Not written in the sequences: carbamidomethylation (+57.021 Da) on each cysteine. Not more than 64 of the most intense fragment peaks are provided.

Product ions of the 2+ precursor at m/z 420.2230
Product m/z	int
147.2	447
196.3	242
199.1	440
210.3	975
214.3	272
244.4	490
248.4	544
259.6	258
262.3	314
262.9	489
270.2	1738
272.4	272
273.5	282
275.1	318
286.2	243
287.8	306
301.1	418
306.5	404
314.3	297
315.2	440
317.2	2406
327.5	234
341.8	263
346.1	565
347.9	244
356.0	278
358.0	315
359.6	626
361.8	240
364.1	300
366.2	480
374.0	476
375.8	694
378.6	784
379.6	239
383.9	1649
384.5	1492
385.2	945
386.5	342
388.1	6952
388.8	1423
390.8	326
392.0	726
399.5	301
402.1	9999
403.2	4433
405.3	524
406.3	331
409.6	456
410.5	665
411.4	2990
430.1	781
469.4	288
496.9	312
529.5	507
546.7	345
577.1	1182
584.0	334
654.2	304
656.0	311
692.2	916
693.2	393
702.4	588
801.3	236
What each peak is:
262.9: b2
317.2: y3
392.0: b3-H2O
430.1: y4
577.1: y5
692.2: y6
Best match: M[Oxidation]DFLGLK (90%)
Modified residues: oxidation on M1 | Calculated mass: 838.4259 Da | Intensity explained: 11% | Cleavages seen: 4 of 6 | Observed mass: 838.431 Da | Stretches of unproven order: G5-K7

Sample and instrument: Sample origin: Trichococcus patagoniensis. Digestion of the proteins employed trypsin. MS instrument: LTQ Orbitrap | fragmentation: CID. MS2 resolution: low (0.5 m/z tolerance).